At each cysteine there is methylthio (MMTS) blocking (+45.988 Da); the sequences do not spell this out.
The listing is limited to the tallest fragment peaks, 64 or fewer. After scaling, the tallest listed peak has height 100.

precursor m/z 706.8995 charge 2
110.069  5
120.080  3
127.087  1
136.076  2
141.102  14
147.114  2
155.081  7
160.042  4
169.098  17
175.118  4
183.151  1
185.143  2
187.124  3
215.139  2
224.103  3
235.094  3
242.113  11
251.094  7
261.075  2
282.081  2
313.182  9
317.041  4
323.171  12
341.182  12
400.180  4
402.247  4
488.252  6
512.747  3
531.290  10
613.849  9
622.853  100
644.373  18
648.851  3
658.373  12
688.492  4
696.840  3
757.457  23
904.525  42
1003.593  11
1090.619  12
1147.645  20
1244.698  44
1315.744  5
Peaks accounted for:
120.080	imm F
127.087	internal-PG-CO
141.102	a2
155.081	internal-PG
169.098	b2
175.118	y1
224.103	internal-PGS-H2O
242.113	internal-PGS
323.171	b4
341.182	internal-PGSV
402.247	y3
488.252	internal-PGSVF
531.290	y4
613.849	y11-H2O++
622.853	y11++
644.373	y5
658.373	y12++
757.457	y6
904.525	y7
1003.593	y8
1090.619	y9
1147.645	y10
1244.698	y11
1315.744	y12
Putative peptide: PAPGSVFLLENLR 99%
Modifications: none | Mass error: +1.5 ppm | Explained intensity: 86% | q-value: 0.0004 | Organism: Heligmosomoides polygyrus | Precursor neutral mass: 1411.784 Da | Specificity: one end was not made by the enzyme | Residues the ladder does not order: N11-L12

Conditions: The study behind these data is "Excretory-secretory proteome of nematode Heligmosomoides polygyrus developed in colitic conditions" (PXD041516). Material from Heligmosomoides polygyrus bakeri was analysed. Recorded for this sample: material: excretory-secretory products; time: L4 stage (6 days post infection). The digestion used trypsin. Instrument used: LTQ Orbitrap Elite.